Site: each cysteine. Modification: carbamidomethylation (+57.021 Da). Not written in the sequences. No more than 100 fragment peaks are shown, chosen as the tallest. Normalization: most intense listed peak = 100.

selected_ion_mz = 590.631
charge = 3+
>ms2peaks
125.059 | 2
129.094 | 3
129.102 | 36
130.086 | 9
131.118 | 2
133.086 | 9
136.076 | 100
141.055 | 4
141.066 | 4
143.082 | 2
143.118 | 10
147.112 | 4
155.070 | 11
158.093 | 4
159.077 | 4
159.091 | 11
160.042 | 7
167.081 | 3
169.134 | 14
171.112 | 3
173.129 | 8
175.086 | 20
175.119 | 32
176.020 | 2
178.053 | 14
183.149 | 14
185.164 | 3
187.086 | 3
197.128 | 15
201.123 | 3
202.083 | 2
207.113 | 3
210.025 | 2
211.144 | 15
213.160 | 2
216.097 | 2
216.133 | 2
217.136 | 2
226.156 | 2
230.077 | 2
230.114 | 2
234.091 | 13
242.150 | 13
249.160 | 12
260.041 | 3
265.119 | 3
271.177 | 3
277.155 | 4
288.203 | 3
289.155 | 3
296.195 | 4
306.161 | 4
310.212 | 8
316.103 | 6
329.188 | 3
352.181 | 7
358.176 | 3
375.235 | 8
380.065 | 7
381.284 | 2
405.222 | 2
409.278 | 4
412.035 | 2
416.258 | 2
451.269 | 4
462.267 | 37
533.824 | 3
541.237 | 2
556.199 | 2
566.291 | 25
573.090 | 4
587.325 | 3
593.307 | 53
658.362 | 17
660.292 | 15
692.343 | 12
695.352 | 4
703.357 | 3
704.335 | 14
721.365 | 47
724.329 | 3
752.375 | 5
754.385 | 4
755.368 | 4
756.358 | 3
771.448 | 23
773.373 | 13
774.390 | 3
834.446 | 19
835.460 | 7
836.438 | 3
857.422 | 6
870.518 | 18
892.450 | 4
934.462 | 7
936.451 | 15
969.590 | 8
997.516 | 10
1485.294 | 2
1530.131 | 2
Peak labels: 175.12 -> y1, 288.20 -> y2, 375.24 -> y3, 462.27 -> y4, 593.31 -> y5, 721.37 -> y6, 834.45 -> y7, 997.52 -> y8, 230.08 -> b2, 660.29 -> b6, 773.37 -> b7, 936.45 -> b8, 158.09 -> y1-17, 271.18 -> y2-17, 703.36 -> y6-18, 704.34 -> y6-17, 352.18 -> y6-18(2+), 541.24 -> b5-18, 755.37 -> b7-18, 756.36 -> b7-17, 202.08 -> a2, 173.13 -> int(SL-28), 201.12 -> int(SL), 216.10 -> int(NT), 216.13 -> int(SK), 242.15 -> int(LQ), 249.16 -> int(LY-28), 277.16 -> int(LY), 136.08 -> Y immonium
Proposed sequence: DNSKNTLYLQMSSLR - very strong
Molecular formula: C74H124N22O26S; Calculated mass: 1768.8778 Da; Source protein: Immunoglobulin heavy variable 3-64D (IGHV3-64D, A0A0J9YX35); Taxon: Homo sapiens; Stretches of unproven order: D1-N2, S3-T6

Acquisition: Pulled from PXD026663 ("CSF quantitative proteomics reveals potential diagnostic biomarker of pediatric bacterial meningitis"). Taxonomy: Homo sapiens. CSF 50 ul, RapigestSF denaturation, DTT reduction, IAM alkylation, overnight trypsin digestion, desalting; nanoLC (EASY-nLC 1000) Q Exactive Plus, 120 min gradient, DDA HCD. enzyme=trypsin. Fragment peaks have been charge-reduced to 1+ wherever their charge could be determined.